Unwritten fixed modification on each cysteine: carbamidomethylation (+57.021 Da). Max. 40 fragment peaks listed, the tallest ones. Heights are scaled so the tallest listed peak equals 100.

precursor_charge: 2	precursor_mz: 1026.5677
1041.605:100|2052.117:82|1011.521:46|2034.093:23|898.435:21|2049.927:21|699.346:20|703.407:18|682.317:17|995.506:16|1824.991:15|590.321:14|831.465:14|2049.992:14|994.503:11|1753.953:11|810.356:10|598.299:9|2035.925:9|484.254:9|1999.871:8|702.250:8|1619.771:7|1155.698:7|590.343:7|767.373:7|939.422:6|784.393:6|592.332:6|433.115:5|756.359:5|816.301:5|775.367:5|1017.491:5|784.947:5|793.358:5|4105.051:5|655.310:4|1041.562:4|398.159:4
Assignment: NLAGQNTGAAIPLQISTNLR
Assignment confidence: confident
PTMs: none
Precursor error: +4.1 ppm
Share of listed intensity explained: 67%
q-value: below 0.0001
Precursor neutral mass: 2051.121 Da
Identified fragments:
* 484.254 = b5
* 590.321 = y5
* 598.299 = b6
* 682.317 = b7-NH3
* 699.346 = b7
* 703.407 = y6
* 756.359 = b8
* 784.947 = y15++
* 831.465 = y7
* 898.435 = b10
* 994.503 = b11-NH3
* 1011.521 = b11
* 1041.605 = y9
* 1753.953 = y17
* 1824.991 = y18
* 2052.117 = p

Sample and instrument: Species sampled: Schizosaccharomyces pombe 927. Sample details: material: mitochondria; extract: anti-cMyc immunoprecipitate. The sample was digested using trypsin. Measured on timsTOF Pro.